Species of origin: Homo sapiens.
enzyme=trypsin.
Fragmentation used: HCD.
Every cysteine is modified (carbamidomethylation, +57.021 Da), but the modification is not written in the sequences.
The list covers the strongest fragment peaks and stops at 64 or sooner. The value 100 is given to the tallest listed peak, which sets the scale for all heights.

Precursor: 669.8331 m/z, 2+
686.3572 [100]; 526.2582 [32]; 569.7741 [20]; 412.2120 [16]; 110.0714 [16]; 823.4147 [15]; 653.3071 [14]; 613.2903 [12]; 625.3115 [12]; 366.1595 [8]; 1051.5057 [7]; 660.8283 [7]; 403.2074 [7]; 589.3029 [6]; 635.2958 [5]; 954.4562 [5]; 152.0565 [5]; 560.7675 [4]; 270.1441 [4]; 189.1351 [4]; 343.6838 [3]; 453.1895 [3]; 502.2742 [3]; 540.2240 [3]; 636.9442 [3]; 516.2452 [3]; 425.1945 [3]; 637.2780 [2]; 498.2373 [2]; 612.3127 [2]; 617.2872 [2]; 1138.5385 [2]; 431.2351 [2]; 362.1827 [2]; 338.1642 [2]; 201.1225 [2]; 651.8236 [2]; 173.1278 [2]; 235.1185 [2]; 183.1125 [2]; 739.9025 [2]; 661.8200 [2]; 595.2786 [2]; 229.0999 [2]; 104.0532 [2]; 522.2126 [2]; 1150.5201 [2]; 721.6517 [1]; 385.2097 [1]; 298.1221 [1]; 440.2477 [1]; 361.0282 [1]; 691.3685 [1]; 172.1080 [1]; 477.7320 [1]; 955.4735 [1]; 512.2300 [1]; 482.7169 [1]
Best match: ISSPMHPSAGGQR(+14.02) [very strong]
Modifications: methylation on R13
Molecular formula: C55H91N19O18S
Error: +0.5 ppm
Matched intensity: 88%
Bond coverage: 10 of 12
Measured neutral mass: 1337.652 Da
Peak labels:
104.0532  M immonium
110.0714  H immonium
172.1080  y_1-17
173.1278  a_2
183.1125  b_2-18
189.1351  y_1
201.1225  b_2
229.0999  int PM
235.1185  int HP
270.1441  b_3-18
343.6838  y_7^2+
366.1595  int PMH
385.2097  b_4
403.2074  y_8-18^2+
412.2120  y_8^2+
431.2351  y_4
453.1895  int SPMH
477.7320  y_9^2+
498.2373  b_5-18
502.2742  y_5
516.2452  b_5
526.2582  y_10^2+
560.7675  y_11-18^2+
569.7741  y_11^2+
589.3029  y_6
613.2903  y_12^2+
625.3115  a_6
635.2958  b_6-18
653.3071  b_6
660.8283  precursor-18^2+
686.3572  y_7
823.4147  y_8
954.4562  y_9
1051.5057  y_10
1138.5385  y_11
1150.5201  b_12